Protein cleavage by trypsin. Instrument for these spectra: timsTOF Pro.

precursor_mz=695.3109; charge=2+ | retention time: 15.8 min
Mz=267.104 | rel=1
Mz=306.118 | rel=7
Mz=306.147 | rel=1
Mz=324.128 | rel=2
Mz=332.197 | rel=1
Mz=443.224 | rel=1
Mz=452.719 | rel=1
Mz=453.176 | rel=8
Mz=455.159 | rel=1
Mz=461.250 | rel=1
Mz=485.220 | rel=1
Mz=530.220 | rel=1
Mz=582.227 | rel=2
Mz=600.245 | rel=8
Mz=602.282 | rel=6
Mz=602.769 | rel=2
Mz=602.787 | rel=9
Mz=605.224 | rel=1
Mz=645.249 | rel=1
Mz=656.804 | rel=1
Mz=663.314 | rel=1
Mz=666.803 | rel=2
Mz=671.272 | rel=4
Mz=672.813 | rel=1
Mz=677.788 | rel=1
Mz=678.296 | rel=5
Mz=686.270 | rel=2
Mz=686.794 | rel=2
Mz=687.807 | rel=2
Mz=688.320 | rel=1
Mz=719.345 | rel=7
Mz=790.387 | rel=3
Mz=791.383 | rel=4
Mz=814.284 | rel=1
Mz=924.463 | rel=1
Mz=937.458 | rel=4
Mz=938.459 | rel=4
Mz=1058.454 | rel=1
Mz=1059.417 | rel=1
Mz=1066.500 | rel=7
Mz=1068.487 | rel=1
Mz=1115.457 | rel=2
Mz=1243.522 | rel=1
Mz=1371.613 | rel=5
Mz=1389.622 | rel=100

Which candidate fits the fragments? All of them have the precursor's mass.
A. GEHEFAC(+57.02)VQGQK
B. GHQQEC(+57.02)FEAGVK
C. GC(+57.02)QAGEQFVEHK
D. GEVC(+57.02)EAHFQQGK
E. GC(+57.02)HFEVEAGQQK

Candidate A. b and y ion matches: 14 for A, 2 for B, 2 for C, 5 for D and 3 for E.

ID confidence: 0.99
Marked peaks: 306.118 b3-H2O, 324.128 b3, 332.197 y3, 443.224 y4-NH3, 453.176 b4, 582.227 b5-H2O, 600.245 b5, 602.282 y10^2+, 666.803 y11^2+, 671.272 b6, 686.794 parent-NH3^2+, 719.345 y6, 790.387 y7, 937.458 y8, 938.459 y8 isotope, 1058.454 b9, 1066.500 y9, 1115.457 b10, 1243.522 b11, 1389.622 parent